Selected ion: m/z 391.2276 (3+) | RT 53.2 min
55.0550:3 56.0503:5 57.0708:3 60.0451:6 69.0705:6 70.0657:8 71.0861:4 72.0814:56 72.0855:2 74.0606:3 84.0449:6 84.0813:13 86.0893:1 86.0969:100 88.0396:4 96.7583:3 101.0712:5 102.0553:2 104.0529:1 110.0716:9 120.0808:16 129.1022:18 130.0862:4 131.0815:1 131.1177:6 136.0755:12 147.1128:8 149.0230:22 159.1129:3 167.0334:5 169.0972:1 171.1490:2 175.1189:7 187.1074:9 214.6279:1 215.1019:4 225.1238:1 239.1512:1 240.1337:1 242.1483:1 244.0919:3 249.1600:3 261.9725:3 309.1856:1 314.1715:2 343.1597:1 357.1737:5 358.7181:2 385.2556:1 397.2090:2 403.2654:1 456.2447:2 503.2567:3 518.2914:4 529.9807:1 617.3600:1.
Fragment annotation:
- y1 +K, 147.1128
- y1(2+), 74.0606
- y3 +QK, 403.2654
- y4 +D, 518.2914
- y5 +V, 617.3600
- y5(2+), 309.1856
- y6(2+) +V, 358.7181
- b2 +IQ, 242.1483
- b3 +D, 357.1737
- b4 +V, 456.2447
- y1-H2O, 129.1022
- y1-NH3, 130.0862
- y3-H2O, 385.2556
- b2-NH3, 225.1238
- internal DV-CO, 187.1074
- internal DV, 215.1019
- internal QD, 244.0919
- internal DVV, 314.1715
- internal QDV, 343.1597
- imm V, 72.0814
- imm Q-NH3, 84.0449
- imm K-NH3, 84.0813
- imm L/I, 86.0969
- imm D, 88.0396
- imm Q, 101.0712
ID: IQDVVVDQKK (99%)
Modifications: none
Error: +0.1 ppm
Explained intensity: 64%
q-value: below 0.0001
Protein match: Obg-like ATPase 1 (TRIADDRAFT_30808, B3S896)
Residues: 178-187
Measured neutral mass: 1170.661 Da
Residues whose order the peaks leave open: I1-Q2, Q8-K9

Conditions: The sample is from Trichoplax sp. H2. Sample conditions: material: whole animals. enzyme=trypsin. Fragmentation: HCD; instrument: Q Exactive.